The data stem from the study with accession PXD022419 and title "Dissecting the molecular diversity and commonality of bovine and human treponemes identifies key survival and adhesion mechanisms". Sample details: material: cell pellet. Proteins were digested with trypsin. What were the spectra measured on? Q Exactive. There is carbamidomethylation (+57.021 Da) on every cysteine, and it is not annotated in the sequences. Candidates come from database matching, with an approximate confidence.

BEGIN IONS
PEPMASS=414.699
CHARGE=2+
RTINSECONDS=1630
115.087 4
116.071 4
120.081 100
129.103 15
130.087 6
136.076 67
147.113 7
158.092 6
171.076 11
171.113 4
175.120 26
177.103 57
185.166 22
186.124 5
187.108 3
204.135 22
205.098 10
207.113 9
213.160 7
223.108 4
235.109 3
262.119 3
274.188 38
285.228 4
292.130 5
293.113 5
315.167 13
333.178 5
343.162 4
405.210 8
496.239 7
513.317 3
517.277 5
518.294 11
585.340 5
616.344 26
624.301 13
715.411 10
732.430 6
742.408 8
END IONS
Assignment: GFGAYEGK
Estimated probability: 0.99
Modified residues: none
Formula: C38H53N9O12
Theoretical neutral mass: 827.3814 Da
Bonds covered: 6 of 7
Source protein: TAXI family TRAP transporter solute receptor (HMPREF9195_02351, A0AA87TDX4)
Location: 109-116
Precursor neutral mass: 827.383 Da
Fragment assignments:
m/z 147.113: y1
m/z 204.135: y2
m/z 333.178: y3
m/z 496.239: y4
m/z 624.301: y6
m/z 205.098: b2
m/z 262.119: b3
m/z 129.103: y1-H2O
m/z 130.087: y1-NH3
m/z 186.124: y2-H2O
m/z 187.108: y2-NH3
m/z 315.167: y3-H2O
m/z 177.103: a2
m/z 207.113: internal-AY-CO
m/z 235.109: internal-AY
m/z 292.130: internal-GAY
m/z 293.113: internal-YE
m/z 120.081: imm(F)
m/z 136.076: imm(Y)